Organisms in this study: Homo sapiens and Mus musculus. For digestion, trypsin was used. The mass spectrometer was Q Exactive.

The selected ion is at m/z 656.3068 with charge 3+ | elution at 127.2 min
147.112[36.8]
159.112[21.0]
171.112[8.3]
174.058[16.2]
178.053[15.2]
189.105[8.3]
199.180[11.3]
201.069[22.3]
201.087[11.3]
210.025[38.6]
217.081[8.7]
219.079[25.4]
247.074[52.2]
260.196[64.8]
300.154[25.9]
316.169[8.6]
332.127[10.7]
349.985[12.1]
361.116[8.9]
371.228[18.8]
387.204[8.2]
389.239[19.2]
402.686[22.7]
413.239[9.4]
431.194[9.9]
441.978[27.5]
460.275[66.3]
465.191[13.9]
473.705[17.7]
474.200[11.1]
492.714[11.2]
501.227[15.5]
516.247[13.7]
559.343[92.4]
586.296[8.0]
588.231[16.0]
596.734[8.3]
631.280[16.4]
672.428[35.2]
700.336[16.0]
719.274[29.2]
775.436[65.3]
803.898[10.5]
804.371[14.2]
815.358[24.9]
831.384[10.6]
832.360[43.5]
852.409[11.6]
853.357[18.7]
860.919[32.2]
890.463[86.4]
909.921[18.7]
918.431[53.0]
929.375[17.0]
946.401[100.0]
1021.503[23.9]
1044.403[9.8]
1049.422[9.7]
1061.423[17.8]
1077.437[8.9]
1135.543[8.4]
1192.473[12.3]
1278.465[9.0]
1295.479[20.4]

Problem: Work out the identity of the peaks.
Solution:
147.112	y1
260.196	y2
389.239	y3
460.275	y4
559.343	y5
672.428	y6
775.436	y7
890.463	y8
1021.503	y9
1135.543	y10
803.898	y14²⁺
860.919	y15²⁺
918.431	y16²⁺
247.074	b2
361.116	b3
719.274	b6
832.360	b7
946.401	b8
473.705	b8²⁺
1077.437	b9
1192.473	b10
596.734	b10²⁺
1295.479	b11
371.228	y3-H2O
852.409	y15-NH3²⁺
909.921	y16-NH3²⁺
929.375	b8-NH3
465.191	b8-NH3²⁺
219.079	a2
171.112	internal VA
201.087	internal AE
300.154	internal VAE
316.169	internal CIV
332.127	internal DCI
387.204	internal CIVA
413.239	internal IVAE
431.194	internal DCIV
474.200	internal DLNM

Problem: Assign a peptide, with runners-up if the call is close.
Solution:
1. MDNSRDLNMDCIVAEIK [99%]

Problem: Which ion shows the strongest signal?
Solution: m/z 946.401: b8, the first 8 residues (MDNSRDLN), charge 1+.